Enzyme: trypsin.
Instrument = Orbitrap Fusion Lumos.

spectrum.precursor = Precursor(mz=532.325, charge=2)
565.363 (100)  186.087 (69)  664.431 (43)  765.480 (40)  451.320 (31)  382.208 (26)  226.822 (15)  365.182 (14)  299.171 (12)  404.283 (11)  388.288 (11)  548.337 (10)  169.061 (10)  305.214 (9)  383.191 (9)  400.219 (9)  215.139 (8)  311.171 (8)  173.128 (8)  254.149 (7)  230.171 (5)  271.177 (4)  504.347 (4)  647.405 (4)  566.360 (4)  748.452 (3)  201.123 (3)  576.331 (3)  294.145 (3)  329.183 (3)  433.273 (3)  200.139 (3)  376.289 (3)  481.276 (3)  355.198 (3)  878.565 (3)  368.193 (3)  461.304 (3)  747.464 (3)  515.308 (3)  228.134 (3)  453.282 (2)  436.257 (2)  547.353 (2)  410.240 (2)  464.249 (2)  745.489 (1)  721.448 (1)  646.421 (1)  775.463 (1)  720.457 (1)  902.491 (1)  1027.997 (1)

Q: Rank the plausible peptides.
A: ANITVNK[TMTpro] (99%)

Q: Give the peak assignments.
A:
  451.320 y1
  565.363 y2
  664.431 y3
  765.480 y4
  878.565 y5
  186.087 b2
  299.171 b3
  400.219 b4
  547.353 y2-H2O
  548.337 y2-NH3
  646.421 y3-H2O
  647.405 y3-NH3
  747.464 y4-H2O
  748.452 y4-NH3
  169.061 b2-NH3
  382.208 b4-H2O
  383.191 b4-NH3
  481.276 b5-H2O
  271.177 a3
  173.128 int(TV-CO)
  200.139 int(NI-CO)
  201.123 int(TV)
  215.139 int(IT)
  228.134 int(NI)
  311.171 int(NIT-H2O)
  329.183 int(NIT)
  305.214 cleaved tag

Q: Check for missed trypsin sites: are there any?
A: No missed cleavages.

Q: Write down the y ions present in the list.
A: y1, y2, y3, y4 and y5.

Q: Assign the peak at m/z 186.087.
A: m/z 186.087 represents b2, namely the first 2 residues (AN), charge 1+.

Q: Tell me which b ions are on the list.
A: b2, b3 and b4.